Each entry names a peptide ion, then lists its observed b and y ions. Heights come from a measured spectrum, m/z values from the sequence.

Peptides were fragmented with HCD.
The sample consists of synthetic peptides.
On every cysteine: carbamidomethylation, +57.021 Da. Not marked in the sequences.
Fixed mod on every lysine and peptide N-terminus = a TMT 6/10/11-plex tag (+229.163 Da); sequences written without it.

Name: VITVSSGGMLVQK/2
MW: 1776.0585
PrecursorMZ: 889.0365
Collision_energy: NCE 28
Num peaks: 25
329.239 999 b(1)+
376.276 529 y(1)+
442.323 859 b(2)+
504.334 639 y(2)+
543.370 549 b(3)+
603.403 330 y(3)+
642.439 709 b(4)+
716.487 210 y(4)+
724.921 40 y(12)++
729.471 390 b(5)+
816.503 220 b(6)+
847.527 60 y(5)+
873.524 120 b(7)+
904.549 170 y(6)+
930.546 120 b(8)+
961.570 340 y(7)+
1048.602 350 y(8)+
1061.586 200 b(9)+
1135.634 799 y(9)+
1174.670 230 b(10)+
1234.703 280 y(10)+
1273.739 250 b(11)+
1335.750 500 y(11)+
1401.797 120 b(12)+
1448.834 400 y(12)+

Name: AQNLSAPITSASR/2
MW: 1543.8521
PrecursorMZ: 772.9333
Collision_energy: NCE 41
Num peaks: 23
175.119 739 y(1)+
262.151 130 y(2)+
301.207 909 b(1)+
333.188 140 y(3)+
420.220 180 y(4)+
429.266 629 b(2)+
521.268 210 y(5)+
543.309 999 b(3)+
634.352 50 y(6)+
656.393 500 b(4)+
731.405 509 y(7)+
743.425 839 b(5)+
802.442 240 y(8)+
814.462 989 b(6)+
889.474 410 y(9)+
911.515 40 b(7)+
1002.558 200 y(10)+
1024.599 80 b(8)+
1116.601 210 y(11)+
1125.646 20 b(9)+
1212.679 10 b(10)+
1244.659 180 y(12)+
1283.716 10 b(11)+

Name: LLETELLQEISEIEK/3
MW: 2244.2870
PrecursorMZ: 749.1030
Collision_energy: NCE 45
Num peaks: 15
343.254 240 b(1)+
376.276 350 y(1)+
456.338 160 b(2)+
505.318 350 y(2)+
585.381 260 b(3)+
618.402 170 y(3)+
686.429 220 b(4)+
747.445 60 y(4)+
815.471 999 b(5)+
834.477 160 y(5)+
928.555 480 b(6)+
947.561 30 y(6)+
1041.639 110 b(7)+
1076.604 10 y(7)+
1169.698 20 b(8)+